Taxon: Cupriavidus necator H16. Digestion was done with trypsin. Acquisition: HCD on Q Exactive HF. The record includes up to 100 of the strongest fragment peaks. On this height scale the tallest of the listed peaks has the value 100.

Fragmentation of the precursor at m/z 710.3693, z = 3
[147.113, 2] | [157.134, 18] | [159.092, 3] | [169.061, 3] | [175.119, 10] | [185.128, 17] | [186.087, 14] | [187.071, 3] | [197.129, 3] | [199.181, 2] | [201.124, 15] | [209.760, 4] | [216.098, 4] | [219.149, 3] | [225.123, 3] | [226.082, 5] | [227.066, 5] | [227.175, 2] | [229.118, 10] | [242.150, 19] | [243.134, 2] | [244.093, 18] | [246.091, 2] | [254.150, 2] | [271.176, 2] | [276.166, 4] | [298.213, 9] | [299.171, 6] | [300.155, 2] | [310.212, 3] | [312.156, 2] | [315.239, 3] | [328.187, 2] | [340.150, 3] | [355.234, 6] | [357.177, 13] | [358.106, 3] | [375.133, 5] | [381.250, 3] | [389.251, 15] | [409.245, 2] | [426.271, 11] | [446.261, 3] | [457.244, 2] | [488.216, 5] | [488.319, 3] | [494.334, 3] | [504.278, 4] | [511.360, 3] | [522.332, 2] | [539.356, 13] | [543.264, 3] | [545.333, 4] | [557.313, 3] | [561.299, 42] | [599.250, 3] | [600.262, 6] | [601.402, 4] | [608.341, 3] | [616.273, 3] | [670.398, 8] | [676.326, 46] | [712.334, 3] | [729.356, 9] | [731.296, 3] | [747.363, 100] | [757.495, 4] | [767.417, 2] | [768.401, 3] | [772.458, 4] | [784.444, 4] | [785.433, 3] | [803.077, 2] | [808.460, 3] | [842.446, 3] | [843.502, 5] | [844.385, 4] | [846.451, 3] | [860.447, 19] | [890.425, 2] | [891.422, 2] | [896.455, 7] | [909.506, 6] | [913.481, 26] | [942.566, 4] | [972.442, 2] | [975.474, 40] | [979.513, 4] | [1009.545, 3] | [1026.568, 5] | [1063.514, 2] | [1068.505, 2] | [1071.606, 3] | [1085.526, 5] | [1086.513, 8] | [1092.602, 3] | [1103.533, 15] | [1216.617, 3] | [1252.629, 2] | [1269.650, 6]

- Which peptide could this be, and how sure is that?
  AILQLMNELQDIADGDLTR (near certain, 99%)

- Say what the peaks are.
  - y1, 175.119
- y2, 276.166
- y3, 389.251
- y4, 504.278
- y5, 561.299
- y6, 676.326
- y7, 747.363
- y8, 860.447
- y9, 975.474
- y10, 1103.533
- y11, 1216.617
- b2, 185.128
- b3, 298.213
- b4, 426.271
- b5, 539.356
- b6, 670.398
- b7, 784.444
- b8, 913.481
- b9, 1026.568
- b11, 1269.650
- y7-H2O, 729.356
- y10-H2O, 1085.526
- y10-NH3, 1086.513
- y10-H2O^2, 543.264
- b4-NH3, 409.245
- b5-NH3, 522.332
- b7-NH3, 767.417
- b8-NH3, 896.455
- b9-NH3, 1009.545
- b11-NH3, 1252.629
- a2, 157.134
- a5, 511.360
- int AD, 187.071
- int IL-CO, 199.181
- int DI-CO, 201.124
- int NE-CO, 216.098
- int EL-H2O, 225.123
- int NE-H2O, 226.082
- int IL, 227.175
- int DI, 229.118
- int LQ, 242.150
- int EL, 243.134
- int NE, 244.093
- int MN, 246.091
- int DIA, 300.155
- int ILQ, 355.234
- int NEL, 357.177
- int MNE, 375.133
- int LMNE, 488.216
Likely interfering peptide: VFNTALVEALEVANLVEVAK, 3+, precursor 710.40. Ions: y1 147.113, y4 446.261, y5 545.333, y7 772.458, y9 942.566, y10 1071.606